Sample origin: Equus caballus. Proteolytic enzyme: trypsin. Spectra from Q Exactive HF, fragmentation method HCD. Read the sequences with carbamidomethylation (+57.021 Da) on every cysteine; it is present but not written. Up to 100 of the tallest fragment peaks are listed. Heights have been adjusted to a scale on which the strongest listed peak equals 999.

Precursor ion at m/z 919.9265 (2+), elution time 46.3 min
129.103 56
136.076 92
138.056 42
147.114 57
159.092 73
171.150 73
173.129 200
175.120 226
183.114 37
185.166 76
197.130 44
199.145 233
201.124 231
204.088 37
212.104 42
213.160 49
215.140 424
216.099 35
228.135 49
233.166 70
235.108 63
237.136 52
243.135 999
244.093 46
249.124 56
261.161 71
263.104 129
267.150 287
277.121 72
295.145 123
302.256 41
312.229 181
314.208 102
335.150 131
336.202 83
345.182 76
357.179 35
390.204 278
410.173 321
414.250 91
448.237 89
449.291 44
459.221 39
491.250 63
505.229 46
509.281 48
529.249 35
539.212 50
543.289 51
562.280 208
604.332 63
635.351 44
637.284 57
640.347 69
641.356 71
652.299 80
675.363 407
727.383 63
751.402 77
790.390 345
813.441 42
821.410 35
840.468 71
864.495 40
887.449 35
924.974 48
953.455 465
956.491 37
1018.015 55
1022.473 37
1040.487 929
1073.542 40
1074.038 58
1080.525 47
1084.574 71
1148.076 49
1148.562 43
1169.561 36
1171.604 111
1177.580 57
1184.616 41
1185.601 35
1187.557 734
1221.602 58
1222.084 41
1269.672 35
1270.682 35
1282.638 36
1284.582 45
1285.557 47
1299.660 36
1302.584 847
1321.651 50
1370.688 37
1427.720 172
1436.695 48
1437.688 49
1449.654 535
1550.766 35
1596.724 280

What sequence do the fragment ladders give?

Neutral mass 1837.838 Da (precursor m/z 919.9265, 2+).

y series, C-terminal residue first, counted from water plus a proton (19.018):
y1 175.120: +156.102 = R
y2 335.150: +160.030 = C(+57.02)
y3 448.237: +113.087 = L/I
y4 562.280: +114.043 = N
y5 675.363: +113.083 = L/I
y6 790.390: +115.027 = D
y7 953.455: +163.065 = Y
y8 1040.487: +87.032 = S
y9 1187.557: +147.070 = F
y10 1302.584: +115.027 = D
y11 1449.654: +147.070 = F
y12 1596.724: +147.070 = F
From the last y ion up to MH+: 242.12 = perhaps E + L/I, or K + N (order unknown)

Series: b; read from: N-terminus; start: a proton (1.007):
b2 243.135: +242.128 = perhaps E + L/I, or K + N (order unknown)
b3 390.204: +147.069 = F
b5 652.299: +262.095 = perhaps D + F, or M + M (order unknown)

From these steps alone: (242.128 Da)FFDFSYDLNLCR. I and L are not distinguished.

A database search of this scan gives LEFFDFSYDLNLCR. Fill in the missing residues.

242.128: LE, 242.127 by calculation
The whole peptide comes to 1837.835 Da, against 1837.838 measured.

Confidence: almost certain, 99%
Ions assigned: imm. Y = 136.076 | y1 = 175.120 | a2 = 215.140 | int. LN = 228.135 | int. FS = 235.108 | b2 = 243.135 | int. EF-CO = 249.124 | int. FD = 263.104 | int. FF-CO = 267.150 | int. EF = 277.121 | int. FF = 295.145 | y2 = 335.150 | b3 = 390.204 | int. FFD = 410.173 | y3 = 448.237 | y4 = 562.280 | b5 = 652.299 | y5 = 675.363 | y6 = 790.390 | y7 = 953.455 | y8-H2O = 1022.473 | y8 = 1040.487 | y9 = 1187.557 | y10-H2O = 1284.582 | y10-NH3 = 1285.557 | y10 = 1302.584 | y11 = 1449.654 | y12 = 1596.724